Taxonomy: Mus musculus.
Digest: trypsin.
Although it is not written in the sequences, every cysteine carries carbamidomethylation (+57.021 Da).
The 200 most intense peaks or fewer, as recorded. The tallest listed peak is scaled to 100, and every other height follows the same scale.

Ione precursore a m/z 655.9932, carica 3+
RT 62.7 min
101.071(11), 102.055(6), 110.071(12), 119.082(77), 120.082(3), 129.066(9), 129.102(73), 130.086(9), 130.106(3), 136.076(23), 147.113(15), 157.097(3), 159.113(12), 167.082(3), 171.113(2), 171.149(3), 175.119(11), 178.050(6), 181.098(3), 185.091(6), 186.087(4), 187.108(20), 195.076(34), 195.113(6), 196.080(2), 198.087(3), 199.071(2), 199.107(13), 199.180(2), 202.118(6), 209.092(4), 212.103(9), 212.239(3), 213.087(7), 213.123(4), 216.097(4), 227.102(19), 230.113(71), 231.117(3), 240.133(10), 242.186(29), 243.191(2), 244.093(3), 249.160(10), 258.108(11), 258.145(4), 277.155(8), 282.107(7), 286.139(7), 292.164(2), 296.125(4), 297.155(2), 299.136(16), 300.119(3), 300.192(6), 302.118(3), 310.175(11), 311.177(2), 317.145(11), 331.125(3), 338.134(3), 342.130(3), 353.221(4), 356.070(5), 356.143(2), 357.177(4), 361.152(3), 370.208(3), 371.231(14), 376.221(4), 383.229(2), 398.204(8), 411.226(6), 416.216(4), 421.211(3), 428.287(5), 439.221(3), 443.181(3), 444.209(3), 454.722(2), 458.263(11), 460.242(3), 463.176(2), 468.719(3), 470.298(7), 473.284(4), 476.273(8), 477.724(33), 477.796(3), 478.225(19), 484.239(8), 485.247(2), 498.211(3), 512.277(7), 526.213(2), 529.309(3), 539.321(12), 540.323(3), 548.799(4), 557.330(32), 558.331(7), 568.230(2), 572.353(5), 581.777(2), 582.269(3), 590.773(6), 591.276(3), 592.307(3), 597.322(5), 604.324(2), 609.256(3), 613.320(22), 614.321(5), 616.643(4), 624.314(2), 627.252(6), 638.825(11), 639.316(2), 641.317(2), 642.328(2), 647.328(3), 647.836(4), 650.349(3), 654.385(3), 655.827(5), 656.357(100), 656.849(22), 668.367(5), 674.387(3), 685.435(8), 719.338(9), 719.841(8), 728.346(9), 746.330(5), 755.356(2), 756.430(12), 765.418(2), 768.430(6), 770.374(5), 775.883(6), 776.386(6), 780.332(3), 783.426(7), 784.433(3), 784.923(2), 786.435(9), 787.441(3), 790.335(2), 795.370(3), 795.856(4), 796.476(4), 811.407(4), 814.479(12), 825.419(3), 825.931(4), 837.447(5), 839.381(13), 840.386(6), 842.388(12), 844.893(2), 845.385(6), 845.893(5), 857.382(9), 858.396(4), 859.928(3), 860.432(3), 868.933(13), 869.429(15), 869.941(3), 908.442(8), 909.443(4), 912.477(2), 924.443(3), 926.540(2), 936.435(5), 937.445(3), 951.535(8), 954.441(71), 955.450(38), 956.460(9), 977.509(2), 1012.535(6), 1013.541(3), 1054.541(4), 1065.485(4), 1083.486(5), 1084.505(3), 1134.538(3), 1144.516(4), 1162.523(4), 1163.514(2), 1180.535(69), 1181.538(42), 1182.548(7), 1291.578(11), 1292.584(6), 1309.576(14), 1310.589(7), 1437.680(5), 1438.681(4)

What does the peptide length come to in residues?
The peptide is 17 residues long.

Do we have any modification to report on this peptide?
Yes, it bears formylation on T11.

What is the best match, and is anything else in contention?
TQSVLKEPEPT(fo)DTTTYK
P(correct): 90%
Close rivals: n/a

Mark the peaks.
m/z 101.07: Q immonium
m/z 102.06: E immonium
m/z 129.10: y1-18
m/z 130.09: y1-17
m/z 130.11: y1-18 isotope
m/z 136.08: Y immonium
m/z 147.11: y1
m/z 159.11: int SV-28
m/z 187.11: int SV
m/z 198.09: int QS-18
m/z 199.11: int EP-28
m/z 202.12: a2
m/z 209.09: int EP-18
m/z 212.10: b2-18
m/z 213.09: b2-17
m/z 216.10: int QS
m/z 227.10: int EP
m/z 230.11: b2
m/z 231.12: b2 isotope
m/z 240.13: int KE-18
m/z 242.19: int LK
m/z 243.19: int LK isotope
m/z 258.15: int KE
m/z 292.16: y2-18
m/z 299.14: b3-18
m/z 300.12: b3-17
m/z 300.19: int SVL
m/z 310.18: y2
m/z 311.18: y2 isotope
m/z 317.15: b3
m/z 338.13: int EPE-18
m/z 342.13: int PT(fo)D
m/z 353.22: int LKE-18
m/z 356.14: int EPE
m/z 371.23: int LKE
m/z 398.20: b4-18
m/z 411.23: y3
m/z 416.22: b4
m/z 428.29: int SVLK
m/z 443.18: int PT(fo)DT
m/z 468.72: y8-18^2+
m/z 470.30: int VLKE
m/z 477.72: y8^2+
m/z 478.23: y8^2+ isotope
m/z 484.24: int KEPE
m/z 512.28: y4
m/z 590.77: y10^2+
m/z 591.28: y10^2+ isotope
m/z 613.32: y5
m/z 614.32: y5 isotope
m/z 719.34: y12^2+
m/z 719.84: y12^2+ isotope
m/z 728.35: y6
m/z 768.43: b7-18
m/z 775.88: y13^2+
m/z 776.39: y13^2+ isotope
m/z 786.44: b7
m/z 787.44: b7 isotope
m/z 825.42: y14^2+
m/z 839.38: y7-18
m/z 840.39: y7-18 isotope
m/z 857.38: y7
m/z 859.93: y15-18^2+
m/z 860.43: y15-18^2+ isotope
m/z 868.93: y15^2+
m/z 869.43: y15^2+ isotope
m/z 924.44: y16-17^2+
m/z 936.44: y8-18
m/z 937.45: y8-18 isotope
m/z 954.44: y8
m/z 955.45: y8 isotope
m/z 956.46: y8 2nd isotope
m/z 1012.54: b9
m/z 1013.54: b9 isotope
m/z 1065.49: y9-18
m/z 1083.49: y9
m/z 1162.52: y10-18
m/z 1180.54: y10
m/z 1181.54: y10 isotope
m/z 1182.55: y10 2nd isotope
m/z 1291.58: y11-18
m/z 1292.58: y11-18 isotope
m/z 1309.58: y11
m/z 1310.59: y11 isotope
m/z 1437.68: y12
m/z 1438.68: y12 isotope